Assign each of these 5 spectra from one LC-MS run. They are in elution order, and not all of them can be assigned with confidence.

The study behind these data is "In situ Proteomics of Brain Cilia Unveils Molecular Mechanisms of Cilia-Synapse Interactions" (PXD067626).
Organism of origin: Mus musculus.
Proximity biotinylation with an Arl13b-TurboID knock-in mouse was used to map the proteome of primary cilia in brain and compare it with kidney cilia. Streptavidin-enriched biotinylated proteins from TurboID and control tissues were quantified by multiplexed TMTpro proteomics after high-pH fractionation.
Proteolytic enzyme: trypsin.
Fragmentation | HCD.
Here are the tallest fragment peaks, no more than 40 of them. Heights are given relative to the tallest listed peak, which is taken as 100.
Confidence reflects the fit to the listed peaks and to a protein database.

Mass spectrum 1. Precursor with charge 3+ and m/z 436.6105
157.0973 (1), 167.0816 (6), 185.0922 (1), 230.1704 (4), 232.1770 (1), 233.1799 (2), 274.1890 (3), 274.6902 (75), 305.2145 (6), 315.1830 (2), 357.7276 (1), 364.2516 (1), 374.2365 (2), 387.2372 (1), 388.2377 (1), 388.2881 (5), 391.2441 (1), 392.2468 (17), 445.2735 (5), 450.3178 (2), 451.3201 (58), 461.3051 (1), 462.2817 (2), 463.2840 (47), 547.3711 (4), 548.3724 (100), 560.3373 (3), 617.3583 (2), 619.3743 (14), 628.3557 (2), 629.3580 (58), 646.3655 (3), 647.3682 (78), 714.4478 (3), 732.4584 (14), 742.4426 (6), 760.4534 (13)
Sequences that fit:
- [TMTpro]-SAPSIPK[TMTpro] (99%)
Chemical formula: C47[13C]14H104N10[15N]4O16
Protein's organism: Mus musculus
Marked peaks: 157.10 (int PS-CO), 167.08 (int PS-H2O), 185.09 (int PS), 274.69 (y2²⁺), 305.21 (tag ion), 364.25 (a1), 392.25 (b1), 445.27 (b2-H2O), 451.32 (y1), 463.28 (b2), 548.37 (y2), 560.34 (b3), 619.37 (a4), 629.36 (b4-H2O), 647.37 (b4), 732.46 (a5), 742.44 (b5-H2O), 760.45 (b5)

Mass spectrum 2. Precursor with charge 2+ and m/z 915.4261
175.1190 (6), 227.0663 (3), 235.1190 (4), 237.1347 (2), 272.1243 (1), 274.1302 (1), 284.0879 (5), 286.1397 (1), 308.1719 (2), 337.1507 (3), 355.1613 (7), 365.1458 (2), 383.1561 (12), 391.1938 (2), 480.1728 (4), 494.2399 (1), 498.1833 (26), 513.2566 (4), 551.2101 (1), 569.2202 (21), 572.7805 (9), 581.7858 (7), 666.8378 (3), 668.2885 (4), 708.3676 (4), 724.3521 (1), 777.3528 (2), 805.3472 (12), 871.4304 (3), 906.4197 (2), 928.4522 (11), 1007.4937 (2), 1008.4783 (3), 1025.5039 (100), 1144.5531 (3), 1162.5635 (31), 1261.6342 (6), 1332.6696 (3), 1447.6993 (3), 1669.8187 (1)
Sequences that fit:
- [TMTpro]-FIT[Phospho]DC[Carbamidomethyl]TGLFSER (35%)
- [TMTpro]-FITDC[Carbamidomethyl]T[Phospho]GLFSER (20%)
- another sequence or form (45%)
These differ only in where the modification sits.
Marked peaks, taking the likeliest candidate: 175.12 (y1), 391.19 (y3), 708.37 (y6), 906.42 (prec-H2O²⁺)

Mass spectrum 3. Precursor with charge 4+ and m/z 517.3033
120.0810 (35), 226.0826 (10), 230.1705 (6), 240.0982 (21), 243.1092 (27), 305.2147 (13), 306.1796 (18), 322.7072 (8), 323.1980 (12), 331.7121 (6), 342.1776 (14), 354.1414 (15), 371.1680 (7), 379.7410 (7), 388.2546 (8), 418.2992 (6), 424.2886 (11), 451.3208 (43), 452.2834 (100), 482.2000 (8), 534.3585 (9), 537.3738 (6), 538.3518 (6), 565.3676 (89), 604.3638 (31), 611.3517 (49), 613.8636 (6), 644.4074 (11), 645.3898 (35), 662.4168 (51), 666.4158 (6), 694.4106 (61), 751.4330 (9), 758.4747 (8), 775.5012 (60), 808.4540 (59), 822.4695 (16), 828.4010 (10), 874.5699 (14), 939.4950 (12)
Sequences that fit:
- [TMTpro]-FLEQQNQVLQT[Dehydrated]K[TMTpro] (90%)
Chemical formula: C81[13C]14H154N20[15N]4O26
Marked peaks: 120.08 (imm F), 243.11 (int QN), 305.21 (tag ion), 322.71 (y3-H2O²⁺), 323.20 (y3-NH3²⁺), 331.71 (y3²⁺), 342.18 (int NQV), 371.17 (int QQN), 379.74 (y4-NH3²⁺), 388.25 (y4²⁺), 424.29 (a1), 451.32 (y1), 452.28 (b1), 534.36 (y2), 537.37 (a2), 565.37 (b2), 613.86 (y8-H2O²⁺), 644.41 (y3-H2O), 645.39 (y3-NH3), 662.42 (y3), 666.42 (a3), 694.41 (b3), 758.47 (y4-NH3), 775.50 (y4), 822.47 (b4), 874.57 (y5)

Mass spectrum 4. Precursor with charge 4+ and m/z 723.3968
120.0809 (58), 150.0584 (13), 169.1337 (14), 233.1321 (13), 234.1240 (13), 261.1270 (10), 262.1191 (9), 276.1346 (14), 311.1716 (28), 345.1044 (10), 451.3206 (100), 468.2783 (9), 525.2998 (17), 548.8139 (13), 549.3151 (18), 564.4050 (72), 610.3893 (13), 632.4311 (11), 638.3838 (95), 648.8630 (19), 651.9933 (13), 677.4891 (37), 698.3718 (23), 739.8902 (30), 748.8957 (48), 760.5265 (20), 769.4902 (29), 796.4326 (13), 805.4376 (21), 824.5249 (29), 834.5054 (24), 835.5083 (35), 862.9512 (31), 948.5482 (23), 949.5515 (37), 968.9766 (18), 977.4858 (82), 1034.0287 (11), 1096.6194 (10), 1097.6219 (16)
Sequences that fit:
- [TMTpro]-IITHPNFNGN[Ammonia-loss]TLDNDIM[Oxidation]LIK[TMTpro] (50%)
- [TMTpro]-IITHPNFN[Ammonia-loss]GNTLDNDIM[Oxidation]LIK[TMTpro] (10%)
- [TMTpro]-IITHPN[Ammonia-loss]FNGNTLDNDIM[Oxidation]LIK[TMTpro] (10%)
- another sequence or form (30%)
These differ only in where the modification sits.
Marked peaks, taking the likeliest candidate: 120.08 (imm F), 233.13 (int IM[Oxidation]-CO), 234.12 (int NF-CO), 261.13 (int IM[Oxidation]), 262.12 (int NF), 345.10 (int DND), 451.32 (y1), 564.41 (y2), 632.43 (b3), 677.49 (y3), 698.37 (b10²⁺), 739.89 (b11-H2O²⁺), 748.90 (b11²⁺), 760.53 (y4-CH4SO), 769.49 (b4), 796.43 (b12-H2O²⁺), 805.44 (b12²⁺), 824.52 (y4), 862.95 (b13²⁺), 968.98 (b15-NH3²⁺), 977.49 (b15²⁺), 1034.03 (b16²⁺)

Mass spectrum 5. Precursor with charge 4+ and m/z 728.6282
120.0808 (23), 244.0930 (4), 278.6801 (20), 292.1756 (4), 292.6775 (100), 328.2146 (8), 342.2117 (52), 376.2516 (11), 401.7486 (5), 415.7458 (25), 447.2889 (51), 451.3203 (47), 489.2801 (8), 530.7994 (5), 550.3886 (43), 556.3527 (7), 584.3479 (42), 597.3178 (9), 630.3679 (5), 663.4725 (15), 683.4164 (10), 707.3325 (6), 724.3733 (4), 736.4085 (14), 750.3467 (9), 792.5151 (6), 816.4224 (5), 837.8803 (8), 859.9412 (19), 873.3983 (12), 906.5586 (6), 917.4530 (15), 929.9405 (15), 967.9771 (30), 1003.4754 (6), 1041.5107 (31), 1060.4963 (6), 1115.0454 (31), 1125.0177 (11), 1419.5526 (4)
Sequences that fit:
- [TMTpro]-AAHVFFTDSC[Carbamidomethyl]PDALFNELVK[TMTpro] + a sodium ion in place of a proton (+21.982 Da) (site open) (90%)
Protein's organism: Mus musculus
Marked peaks: 120.08 (imm F), 244.09 (int NE), 292.68 (b3²⁺), 342.21 (b4²⁺), 376.25 (b1), 415.75 (b5²⁺), 447.29 (b2), 451.32 (y1), 489.28 (b6²⁺), 530.80 (b7-H2O²⁺), 550.39 (y2), 556.35 (a3), 584.35 (b3), 597.32 (b8²⁺), 663.47 (y3), 683.42 (b4), 724.37 (prec-NH3⁴⁺), 736.41 (y10²⁺), 792.52 (y4), 816.42 (y11²⁺), 837.88 (b12²⁺), 859.94 (y12²⁺), 873.40 (b13²⁺), 906.56 (y5), 917.45 (y13²⁺), 929.94 (b14²⁺), 967.98 (y14²⁺), 1003.48 (b15²⁺), 1041.51 (y15²⁺), 1060.50 (b16²⁺), 1115.05 (y16²⁺), 1125.02 (b17²⁺)